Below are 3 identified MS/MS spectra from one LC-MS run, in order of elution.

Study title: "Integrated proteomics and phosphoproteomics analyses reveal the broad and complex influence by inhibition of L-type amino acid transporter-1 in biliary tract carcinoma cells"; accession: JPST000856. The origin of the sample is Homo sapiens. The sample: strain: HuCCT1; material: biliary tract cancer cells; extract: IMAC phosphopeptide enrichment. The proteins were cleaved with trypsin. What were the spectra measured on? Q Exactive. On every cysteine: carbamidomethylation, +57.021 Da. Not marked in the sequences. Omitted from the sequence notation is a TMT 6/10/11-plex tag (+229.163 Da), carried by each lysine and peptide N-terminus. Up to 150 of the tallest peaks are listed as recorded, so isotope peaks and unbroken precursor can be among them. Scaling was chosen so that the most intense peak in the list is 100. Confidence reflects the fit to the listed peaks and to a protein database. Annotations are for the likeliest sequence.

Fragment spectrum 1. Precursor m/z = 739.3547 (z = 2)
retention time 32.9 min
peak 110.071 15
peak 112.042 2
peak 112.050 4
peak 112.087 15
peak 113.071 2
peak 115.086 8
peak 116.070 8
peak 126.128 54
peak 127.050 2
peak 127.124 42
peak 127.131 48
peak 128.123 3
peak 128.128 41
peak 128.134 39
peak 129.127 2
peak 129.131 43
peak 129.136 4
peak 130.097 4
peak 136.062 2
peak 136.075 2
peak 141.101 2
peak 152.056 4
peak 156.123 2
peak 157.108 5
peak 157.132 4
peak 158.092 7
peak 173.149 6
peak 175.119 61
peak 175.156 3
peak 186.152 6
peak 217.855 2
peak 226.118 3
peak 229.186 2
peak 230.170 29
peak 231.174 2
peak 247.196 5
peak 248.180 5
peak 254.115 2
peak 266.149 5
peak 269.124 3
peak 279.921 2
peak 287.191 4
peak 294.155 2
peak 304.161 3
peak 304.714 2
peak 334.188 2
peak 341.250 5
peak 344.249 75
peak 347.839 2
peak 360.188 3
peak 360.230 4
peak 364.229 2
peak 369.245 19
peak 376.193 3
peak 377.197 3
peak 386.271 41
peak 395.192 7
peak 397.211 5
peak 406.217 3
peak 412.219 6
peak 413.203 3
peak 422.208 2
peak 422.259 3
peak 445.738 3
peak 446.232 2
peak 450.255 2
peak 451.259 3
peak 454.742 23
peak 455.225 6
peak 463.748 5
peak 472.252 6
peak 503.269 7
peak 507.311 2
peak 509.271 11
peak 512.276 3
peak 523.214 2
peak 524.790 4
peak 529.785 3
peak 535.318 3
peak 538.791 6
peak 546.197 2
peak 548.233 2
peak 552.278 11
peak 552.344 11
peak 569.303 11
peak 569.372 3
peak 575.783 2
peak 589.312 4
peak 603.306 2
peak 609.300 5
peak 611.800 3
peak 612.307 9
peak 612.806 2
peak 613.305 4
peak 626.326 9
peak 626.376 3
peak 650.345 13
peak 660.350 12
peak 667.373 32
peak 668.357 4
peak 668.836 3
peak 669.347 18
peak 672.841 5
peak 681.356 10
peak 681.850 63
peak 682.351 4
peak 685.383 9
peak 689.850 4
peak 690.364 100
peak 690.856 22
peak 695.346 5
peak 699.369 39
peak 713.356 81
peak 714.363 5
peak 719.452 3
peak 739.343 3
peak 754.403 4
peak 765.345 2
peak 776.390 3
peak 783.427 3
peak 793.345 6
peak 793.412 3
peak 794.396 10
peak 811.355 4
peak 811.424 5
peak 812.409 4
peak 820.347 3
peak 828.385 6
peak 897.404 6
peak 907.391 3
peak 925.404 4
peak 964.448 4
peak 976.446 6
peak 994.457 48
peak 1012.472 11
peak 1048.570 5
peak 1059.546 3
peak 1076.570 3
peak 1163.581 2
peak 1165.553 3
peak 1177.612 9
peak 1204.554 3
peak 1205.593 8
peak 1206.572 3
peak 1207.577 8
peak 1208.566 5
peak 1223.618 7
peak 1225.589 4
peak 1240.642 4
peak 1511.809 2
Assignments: 112.09 -> immonium R-NH3; 126.13 -> reporter ion; 127.12 -> reporter ion; 127.13 -> reporter ion; 128.12 -> reporter ion; 128.13 -> reporter ion; 128.13 -> reporter ion; 129.13 -> reporter ion; 129.13 -> reporter ion; 129.14 -> reporter ion; 157.11 -> y1-H2O+; 158.09 -> y1-NH3+; 175.12 -> y1+; 230.17 -> intact tag; 231.17 -> intact tag iso1; 266.15 -> int(PPA); 304.16 -> y2+; 386.27 -> b1+; 395.19 -> int(PPAE); 406.22 -> b6-H3PO4++; 454.74 -> b7-H3PO4++; 455.23 -> y4-NH3+; 472.25 -> y4+; 503.27 -> b8-H3PO4++; 538.79 -> b9-H3PO4++; 552.28 -> y5-NH3+; 552.34 -> b3-H3PO4+; 569.30 -> y5+; 603.31 -> b10-H3PO4++; 609.30 -> y6-NH3+; 626.33 -> y6+; 667.37 -> b4-H3PO4+; 690.36 -> precursor-H3PO4++; 695.35 -> y7-H2O+; 713.36 -> y7+; 714.36 -> y7+ iso1; 754.40 -> b5-H3PO4+; 765.35 -> b4+; 811.36 -> y8-NH3+; 811.42 -> b6-H3PO4+; 828.39 -> y8+; 897.40 -> y9-H3PO4+; 994.46 -> y10-H3PO4+; 1076.57 -> b9-H3PO4+
Call: RPS[Phospho]DSGPPAER (confident)
Error: +1.6 ppm
From protein: Rhotekin (RTKN, Q9BST9)
Location: 104-114
Species: Homo sapiens

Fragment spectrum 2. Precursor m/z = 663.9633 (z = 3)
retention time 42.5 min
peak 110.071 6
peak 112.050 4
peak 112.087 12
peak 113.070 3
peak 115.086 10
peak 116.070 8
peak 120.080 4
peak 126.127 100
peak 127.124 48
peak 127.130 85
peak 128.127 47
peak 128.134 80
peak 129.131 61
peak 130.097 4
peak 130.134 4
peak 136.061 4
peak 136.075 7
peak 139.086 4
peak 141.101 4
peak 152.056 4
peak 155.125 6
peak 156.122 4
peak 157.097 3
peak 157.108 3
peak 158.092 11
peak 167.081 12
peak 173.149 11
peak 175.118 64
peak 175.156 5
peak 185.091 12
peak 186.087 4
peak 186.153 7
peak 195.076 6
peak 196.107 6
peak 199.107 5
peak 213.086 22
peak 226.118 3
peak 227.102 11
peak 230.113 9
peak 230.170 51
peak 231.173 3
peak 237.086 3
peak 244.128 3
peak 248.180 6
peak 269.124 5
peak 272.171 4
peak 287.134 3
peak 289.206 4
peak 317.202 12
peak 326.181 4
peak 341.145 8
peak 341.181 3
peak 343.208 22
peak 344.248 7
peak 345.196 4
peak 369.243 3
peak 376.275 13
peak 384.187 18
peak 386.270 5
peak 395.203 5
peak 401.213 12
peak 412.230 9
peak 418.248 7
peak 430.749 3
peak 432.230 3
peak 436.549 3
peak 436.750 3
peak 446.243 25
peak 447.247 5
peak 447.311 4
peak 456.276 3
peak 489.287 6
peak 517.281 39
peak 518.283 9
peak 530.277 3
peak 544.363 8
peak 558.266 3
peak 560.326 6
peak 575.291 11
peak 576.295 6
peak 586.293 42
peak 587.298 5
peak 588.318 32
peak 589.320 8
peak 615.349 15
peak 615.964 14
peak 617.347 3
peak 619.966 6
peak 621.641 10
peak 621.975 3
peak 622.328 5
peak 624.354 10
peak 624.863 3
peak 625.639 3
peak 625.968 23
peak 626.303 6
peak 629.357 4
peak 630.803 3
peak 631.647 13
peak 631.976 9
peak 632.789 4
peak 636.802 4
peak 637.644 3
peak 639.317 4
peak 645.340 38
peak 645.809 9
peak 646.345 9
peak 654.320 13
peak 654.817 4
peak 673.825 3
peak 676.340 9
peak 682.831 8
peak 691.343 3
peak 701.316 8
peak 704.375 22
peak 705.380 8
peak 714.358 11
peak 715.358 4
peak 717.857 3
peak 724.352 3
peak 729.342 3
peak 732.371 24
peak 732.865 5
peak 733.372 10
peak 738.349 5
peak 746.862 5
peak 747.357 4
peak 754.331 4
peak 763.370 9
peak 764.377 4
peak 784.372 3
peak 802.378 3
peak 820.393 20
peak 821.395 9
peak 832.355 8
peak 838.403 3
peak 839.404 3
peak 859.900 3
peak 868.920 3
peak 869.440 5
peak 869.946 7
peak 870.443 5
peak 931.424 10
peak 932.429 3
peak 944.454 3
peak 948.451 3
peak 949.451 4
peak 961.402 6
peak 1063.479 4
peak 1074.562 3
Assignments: 112.09 -> immonium R-NH3; 126.13 -> reporter ion; 127.12 -> reporter ion; 127.13 -> reporter ion; 128.13 -> reporter ion; 128.13 -> reporter ion; 129.13 -> reporter ion; 130.13 -> reporter ion; 136.08 -> immonium Y; 157.11 -> y1-H2O+; 158.09 -> y1-NH3+; 175.12 -> y1+; 230.17 -> intact tag; 231.17 -> intact tag iso1; 287.13 -> int(AAGS); 289.21 -> a1+; 317.20 -> b1+; 326.18 -> y3-NH3+; 341.15 -> int(PDQ); 343.21 -> y3+; 412.23 -> y4-H3PO4+; 418.25 -> a2+; 446.24 -> b2+; 447.25 -> b2+ iso1; 489.29 -> a3+; 517.28 -> b3+; 518.28 -> b3+ iso1; 560.33 -> a4+; 575.29 -> y5-H3PO4+; 576.30 -> y5-H3PO4+ iso1; 588.32 -> b4+; 589.32 -> b4+ iso1; 617.35 -> a5+; 645.34 -> b5+; 646.35 -> b5+ iso1; 676.34 -> y6-H3PO4+; 704.38 -> a6+; 705.38 -> a6+ iso1; 714.36 -> b6-H2O+; 715.36 -> b6-H2O+ iso1; 732.37 -> b6+; 733.37 -> b6+ iso1; 763.37 -> y7-H3PO4+; 764.38 -> y7-H3PO4+ iso1; 820.39 -> y8-H3PO4+; 821.40 -> y8-H3PO4+ iso1; 944.45 -> b8+; 948.45 -> y9-H3PO4+; 949.45 -> y9-H3PO4+ iso1; 1063.48 -> y10-H3PO4+
Call: SEAAGSPDQGSTYS[Phospho]PAR (confident)
Error: +0.1 ppm
From protein: Chloride channel CLIC-like protein 1 (CLCC1, Q96S66)
Location: 519-535
Species: Homo sapiens

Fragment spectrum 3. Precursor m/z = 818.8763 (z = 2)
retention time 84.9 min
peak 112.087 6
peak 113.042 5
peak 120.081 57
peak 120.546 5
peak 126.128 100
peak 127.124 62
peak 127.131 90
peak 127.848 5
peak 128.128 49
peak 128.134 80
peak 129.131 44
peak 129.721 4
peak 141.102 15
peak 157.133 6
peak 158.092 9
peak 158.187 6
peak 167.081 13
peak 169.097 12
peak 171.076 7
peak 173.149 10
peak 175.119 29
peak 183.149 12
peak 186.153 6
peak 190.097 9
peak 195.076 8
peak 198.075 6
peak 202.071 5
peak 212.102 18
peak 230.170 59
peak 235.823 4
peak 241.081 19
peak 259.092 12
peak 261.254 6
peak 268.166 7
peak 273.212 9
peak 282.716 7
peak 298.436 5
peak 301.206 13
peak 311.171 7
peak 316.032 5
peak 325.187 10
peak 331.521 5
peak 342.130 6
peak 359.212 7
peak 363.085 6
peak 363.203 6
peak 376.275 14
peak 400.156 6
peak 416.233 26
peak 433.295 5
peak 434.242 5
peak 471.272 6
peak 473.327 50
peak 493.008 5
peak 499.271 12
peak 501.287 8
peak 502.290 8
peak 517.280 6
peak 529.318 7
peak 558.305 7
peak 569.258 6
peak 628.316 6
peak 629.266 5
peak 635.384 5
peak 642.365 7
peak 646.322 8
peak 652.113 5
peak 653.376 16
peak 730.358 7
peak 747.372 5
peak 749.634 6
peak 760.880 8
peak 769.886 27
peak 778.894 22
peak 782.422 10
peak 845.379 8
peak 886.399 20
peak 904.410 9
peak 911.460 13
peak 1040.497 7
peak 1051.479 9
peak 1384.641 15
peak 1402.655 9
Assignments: 112.09 -> immonium R-NH3; 120.08 -> immonium F; 126.13 -> reporter ion; 127.12 -> reporter ion; 127.13 -> reporter ion; 128.13 -> reporter ion; 128.13 -> reporter ion; 129.13 -> reporter ion; 158.09 -> y1-NH3+; 175.12 -> y1+; 230.17 -> intact tag; 273.21 -> a1+; 301.21 -> b1+; 416.23 -> b2+; 499.27 -> b3-H3PO4+; 569.26 -> a3+; 628.32 -> b4-H3PO4+; 653.38 -> y5+; 769.89 -> precursor-H3PO4++; 782.42 -> y6+; 886.40 -> b6-H3PO4+; 911.46 -> y7+; 1040.50 -> y8+
Call: ADT[Phospho]EEEFLAFR (confident)
Error: -0.3 ppm
From protein: Proliferation marker protein Ki-67 (MKI67, P46013)
Location: 1762-1772
Species: Homo sapiens